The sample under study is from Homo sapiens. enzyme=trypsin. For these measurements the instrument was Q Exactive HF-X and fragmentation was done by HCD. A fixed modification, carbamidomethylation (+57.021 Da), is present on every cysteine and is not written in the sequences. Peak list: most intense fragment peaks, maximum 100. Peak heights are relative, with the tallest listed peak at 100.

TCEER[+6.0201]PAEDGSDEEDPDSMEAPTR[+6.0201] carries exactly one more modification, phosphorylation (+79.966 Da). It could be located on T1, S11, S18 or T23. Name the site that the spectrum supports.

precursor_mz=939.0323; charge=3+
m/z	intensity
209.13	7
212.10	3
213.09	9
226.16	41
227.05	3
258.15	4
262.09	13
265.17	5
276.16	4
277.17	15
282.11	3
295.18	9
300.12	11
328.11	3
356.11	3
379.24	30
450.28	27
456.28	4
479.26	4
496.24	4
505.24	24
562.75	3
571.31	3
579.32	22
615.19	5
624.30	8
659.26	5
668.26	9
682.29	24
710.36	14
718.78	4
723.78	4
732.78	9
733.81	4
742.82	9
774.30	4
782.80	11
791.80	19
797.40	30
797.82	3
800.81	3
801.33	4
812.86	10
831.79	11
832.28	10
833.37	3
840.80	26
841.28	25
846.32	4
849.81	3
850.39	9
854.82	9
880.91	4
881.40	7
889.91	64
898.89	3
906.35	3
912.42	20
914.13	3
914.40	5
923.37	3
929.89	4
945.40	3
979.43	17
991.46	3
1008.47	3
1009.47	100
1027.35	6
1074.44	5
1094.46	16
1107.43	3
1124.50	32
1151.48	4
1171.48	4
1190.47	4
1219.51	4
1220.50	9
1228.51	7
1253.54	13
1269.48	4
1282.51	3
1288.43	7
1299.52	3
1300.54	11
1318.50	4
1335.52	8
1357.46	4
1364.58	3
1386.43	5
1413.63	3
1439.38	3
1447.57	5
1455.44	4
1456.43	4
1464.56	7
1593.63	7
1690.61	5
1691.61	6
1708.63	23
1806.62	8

Assigned site S11: TCEER[+6.0201]PAEDGS[+79.9663]DEEDPDSMEAPTR[+6.0201]. y7 at 797.40, y9 at 1009.47 and y10 at 1124.50 will fit S11 but will not fit S18. The assignment to S11 agrees with b5 at 682.29, b8 at 979.43 and b9 at 1094.46, while the assignment to T1 does not. Ion evidence (y7 at 797.40, y9 at 1009.47 and y10 at 1124.50) fits S11, not T23.

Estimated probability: 99%
Fragment assignments:
ion	m/z
y9	1009.47
y10	1124.50
y7	797.40
y3	379.24
y4	450.28
y9 2+	505.24
b5	682.29
b15-H3PO4	1708.63
y5	579.32
y8	912.42
b8	979.43
b9	1094.46
y6	710.36
b2	262.09
y11	1253.54
internal PDS	300.12
b15-H3PO4 2+	854.82
b11-H3PO4	1220.50
b12-H3PO4 2+	668.26
b7	850.39
b13-H3PO4 2+	732.78
internal DP	213.09
b15	1806.62
b12-H3PO4	1335.52
b14-H3PO4	1593.63
b13-H3PO4	1464.56
y22-H3PO4 2+	1228.51
b10	1151.48
y9-H2O 2+	496.24
y9-H2O	991.46
internal DPD	328.11
y12-H2O	1364.58
internal PDS-H2O	282.11
y10 2+	562.75